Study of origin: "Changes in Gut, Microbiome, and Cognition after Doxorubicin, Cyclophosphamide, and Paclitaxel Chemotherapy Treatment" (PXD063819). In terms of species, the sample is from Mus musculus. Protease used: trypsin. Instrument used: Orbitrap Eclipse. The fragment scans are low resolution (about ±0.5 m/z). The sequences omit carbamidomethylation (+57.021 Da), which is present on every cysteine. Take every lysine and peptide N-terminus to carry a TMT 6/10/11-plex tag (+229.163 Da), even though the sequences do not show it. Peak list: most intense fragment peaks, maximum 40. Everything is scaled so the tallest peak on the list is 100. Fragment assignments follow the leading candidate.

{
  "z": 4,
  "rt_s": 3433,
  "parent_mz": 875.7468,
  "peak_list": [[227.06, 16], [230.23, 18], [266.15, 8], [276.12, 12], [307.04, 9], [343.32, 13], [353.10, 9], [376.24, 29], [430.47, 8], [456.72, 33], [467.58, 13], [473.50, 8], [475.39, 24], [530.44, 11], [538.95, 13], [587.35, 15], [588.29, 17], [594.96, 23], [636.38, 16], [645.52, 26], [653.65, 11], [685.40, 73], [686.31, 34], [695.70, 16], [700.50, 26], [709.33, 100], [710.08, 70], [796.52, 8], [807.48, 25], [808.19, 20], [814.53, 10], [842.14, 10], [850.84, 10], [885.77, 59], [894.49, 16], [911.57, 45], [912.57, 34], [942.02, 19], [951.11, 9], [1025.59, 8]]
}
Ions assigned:
y1+	376.24
y2+	475.39
y3+	588.29
y4+	685.40
y5+	814.53
y6+	911.57
y7+	1025.59
b1+	587.35
b5++	530.44
b6++	594.96
b7++	645.52
b8++	709.33
b10++	807.48
b13++	951.11
y5-H2O+	796.52
b13-H2O++	942.02
b4++ or y6++	456.72
y4+ isotope	686.31
Rank 1: KPLDFETQPVSSIVFQAENPEPLVK (confident)
Modifications: only the fixed ones
Formula: C153[13C]12H262N33[15N]3O46
Mass error: -0.0 ppm
Backbone bonds with an ion: 14 of 24
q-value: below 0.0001
Protein: Cadherin-17 (Cdh17, Q9R100)
Residues: 516-540
Precursor neutral mass: 3498.958 Da
Residues the ladder does not order: P2-F5, P9-V10, S11-I13, V14-E18